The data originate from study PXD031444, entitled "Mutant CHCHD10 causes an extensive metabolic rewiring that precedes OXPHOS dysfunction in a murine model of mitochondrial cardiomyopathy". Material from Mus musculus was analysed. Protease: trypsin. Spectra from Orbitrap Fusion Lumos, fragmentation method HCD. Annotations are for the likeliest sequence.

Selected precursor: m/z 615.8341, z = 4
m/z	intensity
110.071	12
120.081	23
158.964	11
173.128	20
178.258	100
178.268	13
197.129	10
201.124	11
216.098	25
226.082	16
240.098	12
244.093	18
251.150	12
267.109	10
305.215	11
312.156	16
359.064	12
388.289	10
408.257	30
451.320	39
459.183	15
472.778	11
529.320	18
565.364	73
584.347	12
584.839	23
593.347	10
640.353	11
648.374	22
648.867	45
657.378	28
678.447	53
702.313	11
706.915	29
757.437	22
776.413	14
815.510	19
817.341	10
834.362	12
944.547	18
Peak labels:
- y2, 565.364
- y3, 678.447
- y8-NH3 2+, 648.867
- y1, 451.320
- y4 2+, 408.257
- y9 2+, 706.915
- y8 2+, 657.378
- a2, 216.098
- y7-NH3 2+, 584.839
- immonium F, 120.081
- y10 2+, 757.437
- y8-H2O 2+, 648.374
- internal-TV-CO, 173.128
- y4, 815.510
- b2, 244.093
- y5, 944.547
- y6 2+, 529.320
- b2-H2O, 226.082
- b4, 459.183
- immonium H, 110.071
- internal-HL, 251.150
- b7, 834.362
- y7-H2O 2+, 584.347
- b6-NH3, 702.313
- intact tag, 305.215
- y5 2+, 472.778
- internal-TV, 201.124
- internal-EH, 267.109
- y7 2+, 593.347
- b7-NH3, 817.341
Possible peptides: {"NENTFLDLTVQQIEHLNK[TMTpro]": "very high"}
Molecular formula: C102[13C]7H175N27[15N]2O35
Monoisotopic mass: 2459.2981 Da
Mass error: +3.7 ppm
Residues whose order the peaks leave open: N1-E2, N3-T4, F5-D7